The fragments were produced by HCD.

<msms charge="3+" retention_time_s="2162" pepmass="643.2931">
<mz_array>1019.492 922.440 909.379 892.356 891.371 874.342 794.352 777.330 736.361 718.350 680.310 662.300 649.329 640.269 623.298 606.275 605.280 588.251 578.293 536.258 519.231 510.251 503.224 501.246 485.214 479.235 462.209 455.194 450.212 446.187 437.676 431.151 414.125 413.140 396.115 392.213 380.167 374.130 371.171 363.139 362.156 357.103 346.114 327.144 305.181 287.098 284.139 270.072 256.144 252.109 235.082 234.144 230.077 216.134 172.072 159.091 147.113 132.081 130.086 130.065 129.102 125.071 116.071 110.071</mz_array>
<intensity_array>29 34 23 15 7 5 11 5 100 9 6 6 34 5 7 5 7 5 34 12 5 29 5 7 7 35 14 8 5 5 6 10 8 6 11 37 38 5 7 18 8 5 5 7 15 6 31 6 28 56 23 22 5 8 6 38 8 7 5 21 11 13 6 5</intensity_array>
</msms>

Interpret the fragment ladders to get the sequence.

At charge 3+, a precursor m/z of 643.2931 gives a neutral mass of 1926.857 Da.

y series from the C-terminal end, starting value H2O + H+ (19.018):
y1 147.113: +128.095 = K
y2 234.144: +87.031 = S
y3 305.181: +71.037 = A
y4 392.213: +87.032 = S
y5 578.293: +186.080 = W
y6 649.329: +71.036 = A
y7 736.361: +87.032 = S
y8 922.440: +186.079 = W
y9 1019.492: +97.052 = P
Final y -> MH+: 908.37 = an unread stretch

b series from the N-terminal end, starting value H+ (1.007):
b2 252.109: +251.102 = a gap that could be H + N
b3 380.167: +128.058 = Q
b4 479.235: +99.068 = V
b5 536.258: +57.023 = G
b7 680.310: +144.052 = a gap that could be G + S
b8 794.352: +114.042 = N
b9 909.379: +115.027 = D

So far the sequence reads [251.102]QVG[144.052]NDPWSAWSASK, with masses in place of the unread parts.

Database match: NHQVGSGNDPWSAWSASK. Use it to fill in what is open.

251.102 Da is NH, whose residues add up to 251.102.
144.052 Da is SG, whose residues add up to 144.053.
Calculated mass 1926.861 Da; observed 1926.857 Da.

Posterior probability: 0.99
Assignments: 110.071 [imm H], 129.102 [y1-H2O], 130.086 [y1-NH3], 147.113 [y1], 159.091 [imm W], 172.072 [internal GN], 216.134 [y2-H2O], 230.077 [internal ND], 234.144 [y2], 235.082 [b2-NH3], 252.109 [b2], 256.144 [internal PW-CO], 284.139 [internal PW], 287.098 [internal GND], 305.181 [y3], 362.156 [b3-H2O], 363.139 [b3-NH3], 371.171 [internal PWS], 374.130 [internal SGND], 380.167 [b3], 392.213 [y4], 446.187 [b9-H2O++], 455.194 [b9++], 462.209 [b4-NH3], 479.235 [b4], 501.246 [y9-H2O++], 510.251 [y9++], 519.231 [b5-NH3], 536.258 [b5], 578.293 [y5], 588.251 [b11-NH3++], 605.280 [b6-H2O], 640.269 [b12++], 649.329 [y6], 662.300 [b7-H2O], 680.310 [b7], 718.350 [y7-H2O], 736.361 [y7], 777.330 [b8-NH3], 794.352 [b8], 892.356 [b9-NH3], 909.379 [b9], 922.440 [y8], 1019.492 [y9]